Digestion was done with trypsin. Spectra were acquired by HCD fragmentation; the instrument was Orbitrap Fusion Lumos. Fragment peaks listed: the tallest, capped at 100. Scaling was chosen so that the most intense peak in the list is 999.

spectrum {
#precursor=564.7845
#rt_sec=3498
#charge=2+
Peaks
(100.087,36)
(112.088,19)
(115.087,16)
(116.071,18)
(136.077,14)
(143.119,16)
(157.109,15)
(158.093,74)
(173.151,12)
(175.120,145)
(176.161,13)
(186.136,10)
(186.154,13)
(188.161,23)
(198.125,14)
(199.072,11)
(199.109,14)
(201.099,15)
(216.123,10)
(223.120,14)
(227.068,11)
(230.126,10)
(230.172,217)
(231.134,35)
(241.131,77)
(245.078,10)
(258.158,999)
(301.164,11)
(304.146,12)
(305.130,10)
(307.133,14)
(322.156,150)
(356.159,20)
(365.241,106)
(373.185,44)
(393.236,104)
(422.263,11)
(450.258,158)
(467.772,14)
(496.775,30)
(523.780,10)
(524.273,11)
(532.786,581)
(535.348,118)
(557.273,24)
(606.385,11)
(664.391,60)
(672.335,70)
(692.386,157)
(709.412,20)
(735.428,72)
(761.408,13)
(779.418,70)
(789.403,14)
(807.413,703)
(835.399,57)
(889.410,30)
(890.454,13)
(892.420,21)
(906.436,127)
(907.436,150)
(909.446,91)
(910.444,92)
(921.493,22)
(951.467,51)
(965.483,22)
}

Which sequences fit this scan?
(tmt)-YGIEDM(ox)R (0.98)

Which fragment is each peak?
112.09 → imm. R-NH3
136.08 → imm. Y
157.11 → y1-H2O
158.09 → y1-NH3
175.12 → y1
230.17 → cleaved tag
258.16 → y2-CH4SO
304.15 → y2-H2O
305.13 → y2-NH3
322.16 → y2
365.24 → a1
373.19 → y3-CH4SO
393.24 → b1
422.26 → a2
450.26 → b2
532.79 → parent-CH4SO^2+
535.35 → a3
664.39 → a4
672.34 → y6-CH4SO
692.39 → b4
779.42 → a5
789.40 → b5-H2O
807.41 → b5
890.45 → b6-CH4SO

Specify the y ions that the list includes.
y1 and y2.

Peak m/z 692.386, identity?
m/z 692.386 is due to b4, that is, the first 4 residues (YGIE), charge 1+.

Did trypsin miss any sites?
Zero missed sites.

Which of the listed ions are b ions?
b1, b2, b4 and b5.